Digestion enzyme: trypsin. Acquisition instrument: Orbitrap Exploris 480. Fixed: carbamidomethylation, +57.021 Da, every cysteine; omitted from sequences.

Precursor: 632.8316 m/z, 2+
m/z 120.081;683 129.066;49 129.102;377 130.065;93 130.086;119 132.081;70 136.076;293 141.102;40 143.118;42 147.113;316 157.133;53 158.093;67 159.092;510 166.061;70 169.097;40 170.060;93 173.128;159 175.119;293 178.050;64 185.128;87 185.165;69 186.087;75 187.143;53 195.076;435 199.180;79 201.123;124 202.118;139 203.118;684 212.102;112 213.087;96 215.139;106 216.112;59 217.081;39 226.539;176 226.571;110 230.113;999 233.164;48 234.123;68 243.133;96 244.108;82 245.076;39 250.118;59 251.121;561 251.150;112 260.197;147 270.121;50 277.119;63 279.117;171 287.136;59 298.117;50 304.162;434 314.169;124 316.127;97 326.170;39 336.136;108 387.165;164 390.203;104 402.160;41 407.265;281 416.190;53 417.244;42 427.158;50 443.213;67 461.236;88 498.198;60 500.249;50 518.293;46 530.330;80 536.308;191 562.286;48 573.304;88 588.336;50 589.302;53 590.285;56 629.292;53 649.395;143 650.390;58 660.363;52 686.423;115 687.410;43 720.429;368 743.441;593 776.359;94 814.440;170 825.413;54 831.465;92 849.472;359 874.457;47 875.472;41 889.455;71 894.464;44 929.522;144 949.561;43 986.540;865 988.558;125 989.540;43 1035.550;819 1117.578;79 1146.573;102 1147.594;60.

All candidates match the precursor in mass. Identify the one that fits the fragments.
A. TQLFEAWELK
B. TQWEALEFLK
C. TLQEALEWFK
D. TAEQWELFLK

B: TQWEALEFLK.

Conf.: high, 99%
Matched peaks:
  147.113 y1
  260.197 y2
  407.265 y3
  536.308 y4
  649.395 y5
  720.429 y6
  849.472 y7
  1035.550 y8
  230.113 b2
  416.190 b3
  129.102 y1-H2O
  130.086 y1-NH3
  518.293 y4-H2O
  831.465 y7-H2O
  1146.573 y9-NH3
  573.304 y9-H2O^2
  212.102 b2-H2O
  213.087 b2-NH3
  202.118 a2
  314.169 internal EAL
  387.165 internal WEA
  390.203 internal LEF
  443.213 internal EALE
  461.236 internal ALEF
  500.249 internal WEAL
  120.081 imm. F
  159.092 imm. W